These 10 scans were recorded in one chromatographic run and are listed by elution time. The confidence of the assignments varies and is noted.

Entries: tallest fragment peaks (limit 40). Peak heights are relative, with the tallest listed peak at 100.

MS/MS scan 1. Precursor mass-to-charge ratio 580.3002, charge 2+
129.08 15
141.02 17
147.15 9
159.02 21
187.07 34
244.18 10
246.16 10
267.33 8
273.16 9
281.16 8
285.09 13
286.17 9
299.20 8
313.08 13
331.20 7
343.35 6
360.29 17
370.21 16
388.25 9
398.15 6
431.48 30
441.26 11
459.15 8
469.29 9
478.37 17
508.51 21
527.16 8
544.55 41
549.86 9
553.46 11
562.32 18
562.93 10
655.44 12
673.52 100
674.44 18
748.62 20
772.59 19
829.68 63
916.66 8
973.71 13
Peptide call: ADGSGVELANVK
Reliability: firm
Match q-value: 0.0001
Fragment matches: 673.52 y6 | 829.68 y8 | 544.55 y5 | 187.07 b2 | 431.48 y4 | 159.02 a2 | 772.59 y7 | 674.44 y6 isotope | 360.29 y3 or a5 | 370.21 b5-H2O | 129.08 y1-H2O | 313.08 b4-H2O | 973.71 y10 | 655.44 y6-H2O | 246.16 y2 | 244.18 b3 | 147.15 y1 | 469.29 b6-H2O | 388.25 b5 | 459.15 y9^2 | 916.66 y9 | 331.20 b4 | 343.35 y3-NH3

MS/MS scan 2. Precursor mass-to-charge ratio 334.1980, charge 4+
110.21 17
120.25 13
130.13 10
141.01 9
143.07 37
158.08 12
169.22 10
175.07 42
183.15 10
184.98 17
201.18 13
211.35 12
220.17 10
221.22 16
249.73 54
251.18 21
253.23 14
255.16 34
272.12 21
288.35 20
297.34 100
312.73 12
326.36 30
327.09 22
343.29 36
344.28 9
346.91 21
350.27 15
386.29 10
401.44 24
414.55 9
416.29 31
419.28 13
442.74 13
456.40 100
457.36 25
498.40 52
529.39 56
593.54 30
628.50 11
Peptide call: IRGSDLVHLAPR
Reliability: firm
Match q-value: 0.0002
Fragment matches: 297.34 y5^2 | 456.40 y4 | 529.39 b5 | 175.07 y1 | 343.29 y3 | 593.54 y5 | 457.36 y4 isotope | 327.09 b3 | 346.91 y6^2 | 272.12 y2 | 110.21 immonium H | 253.23 b2-NH3

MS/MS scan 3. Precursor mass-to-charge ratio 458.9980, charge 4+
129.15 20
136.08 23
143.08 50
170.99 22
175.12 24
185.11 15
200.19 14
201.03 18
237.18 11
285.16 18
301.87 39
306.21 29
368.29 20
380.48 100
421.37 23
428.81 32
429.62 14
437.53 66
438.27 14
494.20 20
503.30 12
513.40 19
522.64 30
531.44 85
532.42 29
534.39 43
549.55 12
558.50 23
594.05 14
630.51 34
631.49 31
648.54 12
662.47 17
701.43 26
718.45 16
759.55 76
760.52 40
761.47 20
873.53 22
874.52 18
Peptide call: EGAKYVAAGINPMDLKR
Reliability: firm
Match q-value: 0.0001
Fragment matches: 380.48 y6^2 | 531.44 y4 | 759.55 y6 | 437.53 y7^2 | 760.52 y6 isotope | 522.64 y9^2 | 532.42 y4 isotope | 701.43 b7-H2O | 175.12 y1 | 136.08 immonium Y | 873.53 y7 | 368.29 b4-H2O | 494.20 y8^2 | 513.40 y4-H2O or y9-H2O^2 | 662.47 y5 | 648.54 b6

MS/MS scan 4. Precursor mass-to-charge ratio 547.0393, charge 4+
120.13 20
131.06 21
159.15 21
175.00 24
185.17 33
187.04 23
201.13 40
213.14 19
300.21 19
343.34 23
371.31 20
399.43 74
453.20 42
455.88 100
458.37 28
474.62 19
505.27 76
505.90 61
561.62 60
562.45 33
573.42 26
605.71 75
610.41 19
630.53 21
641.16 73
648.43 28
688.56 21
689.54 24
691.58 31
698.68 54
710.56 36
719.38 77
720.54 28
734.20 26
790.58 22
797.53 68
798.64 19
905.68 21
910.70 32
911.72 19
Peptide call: ADRFASAADASLVLSHDGIIR
Reliability: firm
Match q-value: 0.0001
Fragment matches: 455.88 y8^2 | 719.38 b7 | 605.71 y11^2 | 399.43 y7^2 | 641.16 y12^2 | 797.53 y7 | 561.62 y10^2 or b5 | 698.68 y13^2 | 453.20 b9^2 | 710.56 y6 | 910.70 y8 | 458.37 y4 | 648.43 b6 | 720.54 b7 isotope | 734.20 y14^2 | 573.42 y5 | 689.54 y13-H2O^2 | 175.00 y1 | 187.04 b2 | 343.34 b3 | 790.58 b8 | 905.68 b9 | 159.15 a2 | 120.13 immonium F | 911.72 y8 isotope | 798.64 y7 isotope

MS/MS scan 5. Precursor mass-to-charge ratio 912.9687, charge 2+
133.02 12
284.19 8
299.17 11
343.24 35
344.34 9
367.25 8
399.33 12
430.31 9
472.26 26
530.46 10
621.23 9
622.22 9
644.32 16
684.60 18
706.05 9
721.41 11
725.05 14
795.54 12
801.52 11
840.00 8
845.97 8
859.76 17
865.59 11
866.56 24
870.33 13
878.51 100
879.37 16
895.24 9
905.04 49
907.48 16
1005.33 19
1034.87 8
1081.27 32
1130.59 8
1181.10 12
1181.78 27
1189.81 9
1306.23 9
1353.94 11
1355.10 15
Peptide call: RVPMEILGGLDGDEPAR
Reliability: tentative
Fragment matches: 878.51 b8-H2O | 343.24 y3 | 1181.78 b11 | 472.26 y4 | 644.32 y6 | 879.37 b8-H2O isotope

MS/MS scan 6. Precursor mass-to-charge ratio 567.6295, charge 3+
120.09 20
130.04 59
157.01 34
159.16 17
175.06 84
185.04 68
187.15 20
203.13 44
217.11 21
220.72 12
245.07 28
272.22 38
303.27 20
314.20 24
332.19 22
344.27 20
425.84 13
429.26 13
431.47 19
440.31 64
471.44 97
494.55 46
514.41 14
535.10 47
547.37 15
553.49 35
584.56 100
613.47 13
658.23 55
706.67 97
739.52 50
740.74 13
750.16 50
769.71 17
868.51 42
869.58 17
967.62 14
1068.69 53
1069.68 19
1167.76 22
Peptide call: TTSPFVTVEWLHQR
Reliability: firm
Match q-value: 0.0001
Protein: 3-mercaptopyruvate sulfurtransferase (sseA, A0A2N9ARF7)
Fragment matches: 584.56 y9^2 | 471.44 y11^3 | 706.67 y11^2 | 175.06 y1 or a2 | 440.31 y3 | 658.23 y10^2 | 1068.69 y8 | 739.52 y5 | 750.16 y12^2 | 535.10 y8^2 | 203.13 b2 | 868.51 y6 | 272.22 b3-H2O | 553.49 y4 | 1167.76 y9 | 120.09 immonium F | 303.27 y2 | 1069.68 y8 isotope | 159.16 immonium W | 869.58 y6 isotope | 967.62 y7 | 220.72 y3^2

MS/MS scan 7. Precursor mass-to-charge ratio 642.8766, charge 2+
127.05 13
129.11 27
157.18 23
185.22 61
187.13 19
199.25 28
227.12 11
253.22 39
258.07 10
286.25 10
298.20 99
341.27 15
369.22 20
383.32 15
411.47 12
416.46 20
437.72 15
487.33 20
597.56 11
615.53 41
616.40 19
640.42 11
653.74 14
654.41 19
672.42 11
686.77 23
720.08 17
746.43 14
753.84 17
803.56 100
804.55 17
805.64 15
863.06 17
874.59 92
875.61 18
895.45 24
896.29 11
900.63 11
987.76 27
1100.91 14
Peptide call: LALIAGMQAAGLR
Reliability: firm
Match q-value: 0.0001
Fragment matches: 803.56 y8 | 298.20 b3 | 874.59 y9 | 185.22 b2 | 615.53 y6 | 987.76 y10 | 157.18 a2 or y1-H2O | 487.33 y5 | 416.46 y4 | 616.40 y6 isotope | 875.61 y9 isotope | 804.55 y8 isotope | 383.32 a4 | 1100.91 y11 | 746.43 y7 | 411.47 b4

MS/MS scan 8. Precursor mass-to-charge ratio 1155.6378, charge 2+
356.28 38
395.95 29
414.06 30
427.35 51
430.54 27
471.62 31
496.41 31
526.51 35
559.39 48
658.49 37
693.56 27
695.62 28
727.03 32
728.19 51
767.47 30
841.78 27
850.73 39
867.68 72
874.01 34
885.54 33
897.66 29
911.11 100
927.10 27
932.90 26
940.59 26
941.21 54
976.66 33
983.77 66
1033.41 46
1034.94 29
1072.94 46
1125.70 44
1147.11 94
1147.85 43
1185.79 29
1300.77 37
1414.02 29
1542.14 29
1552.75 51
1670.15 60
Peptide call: VQQAVDAGKLDANAAVTVEALVK
Reliability: firm
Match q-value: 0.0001
Protein: Large ribosomal subunit protein uL15 (rplO, A9W4S1)
Fragment matches: 1670.15 y17 | 941.21 b19^2 | 427.35 b4 | 559.39 y5 | 1125.70 b11 | 356.28 b3 | 1300.77 y13 | 658.49 y6 | 526.51 b5 | 976.66 b20^2 | 727.03 b15^2 | 767.47 b16-H2O^2 | 897.66 b9 | 1414.02 y14 | 1185.79 y12 | 1542.14 y15 | 430.54 y4

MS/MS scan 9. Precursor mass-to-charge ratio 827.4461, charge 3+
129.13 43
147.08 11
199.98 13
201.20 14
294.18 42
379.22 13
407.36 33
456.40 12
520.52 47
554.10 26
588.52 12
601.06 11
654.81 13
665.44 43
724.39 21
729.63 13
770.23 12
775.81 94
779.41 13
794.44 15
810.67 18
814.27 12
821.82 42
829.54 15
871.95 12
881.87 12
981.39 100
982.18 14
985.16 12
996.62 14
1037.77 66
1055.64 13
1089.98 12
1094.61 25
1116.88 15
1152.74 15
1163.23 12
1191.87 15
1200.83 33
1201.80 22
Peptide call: VGHLLGFLDEAKPDVVC[Carbamidomethyl]LQELK
Reliability: good
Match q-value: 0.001
Fragment matches: 981.39 y17^2 | 775.81 y20^3 | 1037.77 y18^2 | 520.52 b5 | 129.13 a2 or y1-H2O | 821.82 prec-H2O^3 | 294.18 b3 | 407.36 b4 | 1200.83 y10 | 1201.80 y10 isotope | 724.39 b7 | 1152.74 b11 | 654.81 y17^3 | 601.06 y10^2 | 147.08 y1

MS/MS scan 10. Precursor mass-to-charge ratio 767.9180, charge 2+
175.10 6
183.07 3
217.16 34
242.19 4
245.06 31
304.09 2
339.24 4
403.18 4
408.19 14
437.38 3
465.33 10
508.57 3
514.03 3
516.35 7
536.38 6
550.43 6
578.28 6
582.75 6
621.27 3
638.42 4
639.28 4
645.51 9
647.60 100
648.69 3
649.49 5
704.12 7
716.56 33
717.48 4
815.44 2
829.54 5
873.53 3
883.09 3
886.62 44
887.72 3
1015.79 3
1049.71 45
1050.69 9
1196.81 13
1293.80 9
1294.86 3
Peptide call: GAIPFYGIAELVER
Reliability: firm
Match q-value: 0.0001
Protein: 1-deoxy-D-xylulose 5-phosphate reductoisomerase (dxr, A0A2N9ASX5)
Fragment matches: 647.60 y11^2 | 1049.71 y9 | 886.62 y8 | 716.56 y6 | 1196.81 y10 | 1293.80 y11 | 1050.69 y9 isotope | 645.51 y5 | 516.35 y4 | 704.12 y12^2 | 175.10 y1 | 649.49 b6 | 829.54 y7 | 717.48 y6 isotope | 242.19 b3 | 403.18 y3 | 339.24 b4 | 887.72 y8 isotope | 1294.86 y11 isotope | 304.09 y2

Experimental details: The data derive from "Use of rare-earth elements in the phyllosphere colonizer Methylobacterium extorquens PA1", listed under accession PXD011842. The specimen is from Methylorubrum extorquens PA1. The sample: strain: PA1; material: bacterial cells. The proteins underwent trypsin digestion. The instrument in this experiment was Orbitrap Fusion; ions were fragmented by HCD. Low-resolution MS/MS; allow 0.5 m/z on fragment masses.